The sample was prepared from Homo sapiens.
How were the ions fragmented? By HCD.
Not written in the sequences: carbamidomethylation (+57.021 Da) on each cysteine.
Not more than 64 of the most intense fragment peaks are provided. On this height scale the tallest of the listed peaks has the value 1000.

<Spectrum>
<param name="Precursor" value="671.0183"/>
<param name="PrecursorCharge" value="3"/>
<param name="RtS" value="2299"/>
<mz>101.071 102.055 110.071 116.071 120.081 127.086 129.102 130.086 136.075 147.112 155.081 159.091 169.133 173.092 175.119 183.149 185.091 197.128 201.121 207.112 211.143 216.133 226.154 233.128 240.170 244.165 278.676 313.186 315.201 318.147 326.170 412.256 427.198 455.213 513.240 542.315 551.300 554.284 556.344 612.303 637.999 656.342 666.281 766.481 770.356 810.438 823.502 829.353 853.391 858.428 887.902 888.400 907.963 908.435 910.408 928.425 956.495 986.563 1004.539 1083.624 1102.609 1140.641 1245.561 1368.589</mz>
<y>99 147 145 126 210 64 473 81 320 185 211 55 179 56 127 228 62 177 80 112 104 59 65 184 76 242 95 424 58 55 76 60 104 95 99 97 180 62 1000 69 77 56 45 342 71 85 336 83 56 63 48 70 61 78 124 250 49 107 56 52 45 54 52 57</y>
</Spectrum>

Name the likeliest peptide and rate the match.
VPVEESETGPYGPIPSKPK
Confidence in the match: very high, 99%
Competing matches: nothing close

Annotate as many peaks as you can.
| m/z | ion |
|---|---|
| 102.055 | imm. E |
| 127.086 | int. GP-CO |
| 129.102 | y1-H2O |
| 130.086 | y1-NH3 |
| 136.075 | imm. Y |
| 147.112 | y1 |
| 155.081 | int. GP |
| 169.133 | a2 |
| 183.149 | int. PI-CO |
| 185.091 | int. PS |
| 197.128 | b2 |
| 211.143 | int. PI |
| 216.133 | int. SK |
| 226.154 | y2-H2O |
| 244.165 | y2 |
| 278.676 | y5^2 |
| 313.186 | int. PSK |
| 318.147 | int. GPY |
| 326.170 | int. PVE |
| 412.256 | y8^2 |
| 455.213 | int. PVEE |
| 542.315 | y10^2 |
| 554.284 | b5 |
| 556.344 | y5 |
| 766.481 | y7 |
| 770.356 | b7 |
| 823.502 | y8 |
| 853.391 | b8-H2O |
| 858.428 | y16^2 |
| 907.963 | y17^2 |
| 910.408 | b9-H2O |
| 928.425 | b9 |
| 956.495 | y18^2 |
| 986.563 | y9 |
| 1083.624 | y10 |
| 1140.641 | y11 |
| 1245.561 | b12 |